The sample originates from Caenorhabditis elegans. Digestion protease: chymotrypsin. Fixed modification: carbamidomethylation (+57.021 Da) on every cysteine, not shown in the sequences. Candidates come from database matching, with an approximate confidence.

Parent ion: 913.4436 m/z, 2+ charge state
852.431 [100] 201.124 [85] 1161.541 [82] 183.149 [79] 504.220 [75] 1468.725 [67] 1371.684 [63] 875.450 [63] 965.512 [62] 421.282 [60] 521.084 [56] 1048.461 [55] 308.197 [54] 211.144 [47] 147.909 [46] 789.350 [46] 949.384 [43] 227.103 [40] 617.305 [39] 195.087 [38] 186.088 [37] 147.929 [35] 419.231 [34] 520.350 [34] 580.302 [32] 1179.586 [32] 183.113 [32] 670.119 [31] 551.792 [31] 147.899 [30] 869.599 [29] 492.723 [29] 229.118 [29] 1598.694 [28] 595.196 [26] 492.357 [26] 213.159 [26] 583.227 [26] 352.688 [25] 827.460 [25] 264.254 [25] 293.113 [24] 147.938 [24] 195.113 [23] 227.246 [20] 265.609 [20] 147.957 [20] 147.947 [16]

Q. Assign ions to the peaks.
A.
a2	201.12
y10	1161.54
y4	504.22
y13	1468.73
y12	1371.68
PPII internal	421.28
y9	1048.46
PPI internal	308.20
y7	789.35
y8	949.38
y5	617.31
PPIIV internal	520.35
b2	229.12
y2-17	293.11

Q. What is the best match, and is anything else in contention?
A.
- EVEPPIIVCGDIHGQY: 0.99

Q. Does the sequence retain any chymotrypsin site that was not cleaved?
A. Missed sites: 0.

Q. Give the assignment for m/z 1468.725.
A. m/z 1468.725 is due to y13, that is, the last 13 residues (PPIIVCGDIHGQY), charge 1+.

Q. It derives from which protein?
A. Serine/threonine-protein phosphatase PP1-gamma (gsp-3, O02658), residues 52 to 67; the same sequence is also encoded elsewhere (other genes: 1).

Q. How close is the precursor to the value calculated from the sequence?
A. The error is +0.6 ppm, given a calculated m/z of 913.4431.